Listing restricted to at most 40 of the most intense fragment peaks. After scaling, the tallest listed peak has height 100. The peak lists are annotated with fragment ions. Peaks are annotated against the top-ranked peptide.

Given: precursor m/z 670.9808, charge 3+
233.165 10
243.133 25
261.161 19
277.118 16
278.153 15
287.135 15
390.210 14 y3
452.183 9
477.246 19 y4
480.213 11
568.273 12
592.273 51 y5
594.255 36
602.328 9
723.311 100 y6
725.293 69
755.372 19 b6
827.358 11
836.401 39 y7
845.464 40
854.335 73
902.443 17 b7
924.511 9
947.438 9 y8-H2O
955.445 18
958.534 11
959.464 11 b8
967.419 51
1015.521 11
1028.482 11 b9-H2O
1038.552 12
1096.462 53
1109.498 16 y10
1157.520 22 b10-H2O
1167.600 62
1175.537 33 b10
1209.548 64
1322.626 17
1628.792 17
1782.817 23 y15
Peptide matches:
#1 DLFEHLFGSEIMDSWGK - 0.99
Modified residues: none | Chemical formula: C92H131N21O28S | Theoretical neutral mass: 2009.9193 Da | Cleavages seen: 9 of 16 | Source protein: Uncharacterized protein (NEMVEDRAFT_v1g209135, A7SA68) | Position in protein: 241-257 | Protein's organism: Nematostella vectensis | Measured neutral mass: 2009.921 Da | Stretches of unproven order: D1-L2, F3-L6, S9-E10, W15-K17

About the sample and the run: The biological source of the sample is Nematostella vectensis. The proteins had been digested by trypsin. Instrument of acquisition: Q Exactive. Peaks come from MaxQuant's processed lists, in which most multiply charged fragments are given as 1+.